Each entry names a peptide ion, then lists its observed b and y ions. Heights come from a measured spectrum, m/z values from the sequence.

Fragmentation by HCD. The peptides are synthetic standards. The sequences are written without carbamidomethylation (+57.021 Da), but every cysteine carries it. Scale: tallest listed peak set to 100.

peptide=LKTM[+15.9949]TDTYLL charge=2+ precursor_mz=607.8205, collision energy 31
132.10 49 y1
242.19 7 b2
245.19 51 y2
404.20 7 b7^2
408.25 2 y3
485.73 3 b8^2
490.27 2 b4
591.32 3 b5
706.34 10 b6
807.39 29 b7
970.46 100 b8
1083.54 26 b9

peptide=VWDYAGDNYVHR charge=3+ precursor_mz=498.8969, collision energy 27
175.12 19 y1
286.15 30 b2
312.18 22 y2
344.68 5 y5^2
401.18 12 b3
402.19 6 y6^2
411.25 23 y3
430.70 17 y7^2
466.22 40 y8^2
547.75 37 y9^2
574.31 10 y4
605.27 100 y10^2
688.35 14 y5
698.31 48 y11^2
803.38 7 y6
860.40 49 y7
931.44 37 y8
1094.50 8 y9
1209.53 3 y10

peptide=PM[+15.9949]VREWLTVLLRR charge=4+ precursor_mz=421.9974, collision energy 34
175.12 37 y1
245.10 7 b2
279.20 7 y4^2
315.16 5 b5^2
328.73 7 y5^2
331.22 5 y2
379.26 37 y6^2
408.20 5 b6^2
435.80 24 y7^2
444.30 10 y3
447.94 15 y10^3
464.74 5 b7^2
480.96 100 y11^3
515.26 2 b8^2
528.84 17 y8^2
529.98 63 y12^3
557.39 10 y4
593.36 15 y9^2
656.46 2 y5
757.50 2 y6
815.39 2 b6

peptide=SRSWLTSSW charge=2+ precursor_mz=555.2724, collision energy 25
205.10 95 y1
244.14 3 b2
292.13 68 y2
331.17 2 b3
366.20 5 b6^2
379.16 16 y3
453.23 2 b8^2
480.21 14 y4
517.25 10 b4
593.29 3 y5
630.34 49 b5
731.38 52 b6
818.42 55 b7
905.45 100 b8

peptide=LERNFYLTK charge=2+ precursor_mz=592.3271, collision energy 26
147.11 46 y1
243.13 4 b2
248.16 77 y2
361.24 17 y3
399.24 4 b3
412.21 10 b6^2
468.75 5 b7^2
471.26 18 y7^2
513.28 2 b4
519.27 11 b8^2
524.31 7 y4
535.79 3 y8^2
660.35 13 b5
785.42 4 y6
823.41 48 b6
936.49 100 b7
941.52 2 y7
1037.54 52 b8